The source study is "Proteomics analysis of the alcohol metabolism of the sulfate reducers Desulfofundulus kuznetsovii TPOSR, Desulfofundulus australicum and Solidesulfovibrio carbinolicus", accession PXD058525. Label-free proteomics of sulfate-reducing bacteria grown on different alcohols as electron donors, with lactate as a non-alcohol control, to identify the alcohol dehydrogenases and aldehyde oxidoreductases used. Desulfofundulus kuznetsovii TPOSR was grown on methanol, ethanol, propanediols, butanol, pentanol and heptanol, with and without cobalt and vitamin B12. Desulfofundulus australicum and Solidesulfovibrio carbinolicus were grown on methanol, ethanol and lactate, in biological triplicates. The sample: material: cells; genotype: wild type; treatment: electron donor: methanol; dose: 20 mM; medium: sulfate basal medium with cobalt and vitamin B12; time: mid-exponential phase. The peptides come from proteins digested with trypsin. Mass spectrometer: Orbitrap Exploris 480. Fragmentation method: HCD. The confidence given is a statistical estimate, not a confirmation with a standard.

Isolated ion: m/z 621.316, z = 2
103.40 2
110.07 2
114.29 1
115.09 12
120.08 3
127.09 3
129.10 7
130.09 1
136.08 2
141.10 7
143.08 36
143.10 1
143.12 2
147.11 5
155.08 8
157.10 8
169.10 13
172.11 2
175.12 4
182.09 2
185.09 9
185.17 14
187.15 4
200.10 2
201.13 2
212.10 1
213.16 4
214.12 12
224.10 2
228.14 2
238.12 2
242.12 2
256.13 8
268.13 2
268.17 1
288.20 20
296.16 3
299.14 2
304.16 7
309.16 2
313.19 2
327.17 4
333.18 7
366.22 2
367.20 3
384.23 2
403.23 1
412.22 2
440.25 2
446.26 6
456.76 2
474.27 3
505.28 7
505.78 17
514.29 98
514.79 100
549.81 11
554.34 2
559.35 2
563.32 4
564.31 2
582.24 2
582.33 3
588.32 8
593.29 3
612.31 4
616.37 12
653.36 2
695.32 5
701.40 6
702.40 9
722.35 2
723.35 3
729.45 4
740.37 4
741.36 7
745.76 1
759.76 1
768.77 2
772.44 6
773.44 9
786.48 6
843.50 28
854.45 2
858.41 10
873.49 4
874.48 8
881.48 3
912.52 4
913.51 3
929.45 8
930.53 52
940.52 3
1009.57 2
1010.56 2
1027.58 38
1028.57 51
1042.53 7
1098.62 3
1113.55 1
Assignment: QALAYIYDER 90%
Formula: C56H84N14O18
Theoretical neutral mass: 1240.6088 Da
Explained intensity: 8%
Bond coverage: 6 of 9
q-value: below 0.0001
Neutral mass: 1240.617 Da
Stretches of unproven order: Y5-D8
Assigned peaks: 175.12 [y_1] | 304.16 [y_2] | 858.41 [y_6] | 929.45 [y_7] | 1042.53 [y_8] | 1113.55 [y_9] | 200.10 [b_2] | 313.19 [b_3] | 384.23 [b_4] | 182.09 [b_2-H2O] | 296.16 [b_3-NH3] | 366.22 [b_4-H2O] | 367.20 [b_4-NH3] | 172.11 [a_2] | 612.31 [precursor-H2O 2+] | 136.08 [imm. Y]
Likely co-fragmented peptide: AAAPSGGLGLLGEK (2+), giving 143.08 [b_2] | 147.11 [y_1] | 214.12 [b_3] | 333.18 [y_3] | 446.26 [y_4] | 559.35 [y_5] | 616.37 [y_6] | 729.45 [y_7] | 786.48 [y_8] | 843.50 [y_9] | 930.53 [y_10] | 1027.58 [y_11]